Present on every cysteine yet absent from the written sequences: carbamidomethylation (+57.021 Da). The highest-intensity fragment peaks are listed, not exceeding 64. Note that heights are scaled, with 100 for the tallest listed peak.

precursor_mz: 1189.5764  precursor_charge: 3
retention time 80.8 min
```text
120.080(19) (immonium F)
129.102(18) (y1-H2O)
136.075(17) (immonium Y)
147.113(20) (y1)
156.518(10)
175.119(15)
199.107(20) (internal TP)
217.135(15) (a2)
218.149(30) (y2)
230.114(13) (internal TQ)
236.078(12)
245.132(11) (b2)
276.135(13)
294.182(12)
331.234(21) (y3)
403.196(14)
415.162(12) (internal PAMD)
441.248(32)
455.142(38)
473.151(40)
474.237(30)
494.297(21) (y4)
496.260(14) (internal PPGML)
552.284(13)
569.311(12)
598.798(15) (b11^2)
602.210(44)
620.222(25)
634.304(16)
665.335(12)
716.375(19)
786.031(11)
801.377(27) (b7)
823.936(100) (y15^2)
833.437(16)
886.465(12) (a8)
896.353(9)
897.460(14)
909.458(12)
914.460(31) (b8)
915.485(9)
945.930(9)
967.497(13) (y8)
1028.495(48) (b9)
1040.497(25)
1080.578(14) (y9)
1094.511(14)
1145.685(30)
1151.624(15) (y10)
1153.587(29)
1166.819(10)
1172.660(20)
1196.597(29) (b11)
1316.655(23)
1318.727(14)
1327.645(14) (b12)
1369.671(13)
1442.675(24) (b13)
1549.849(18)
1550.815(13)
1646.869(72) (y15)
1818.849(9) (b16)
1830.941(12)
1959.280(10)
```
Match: MLGFTNHINPAMDFTQTPPGMLALDNMLYLAK isolated at M+1, 45%; else MLGFTNHINPAMDFTQ[Deamidated]TPPGMLALDNMLYLAK, 40%
The 1 Da shift has two readings: isotope or deamidation.
Source protein: Engulfment and cell motility protein 2 (ELMO2, Q96JJ3)
Measured neutral mass: 3565.707 Da (M+1 peak)

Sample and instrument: The sample originates from Homo sapiens. Recorded for this sample: clinical group: histologically normal; time: adult; material: monocytes; extract: basic reversed-phase peptide fractionation; method: basic reversed-phase fractionation, LTQ Orbitrap Elite; fraction: 06. Digestion of the proteins employed trypsin. Dissociation method: HCD.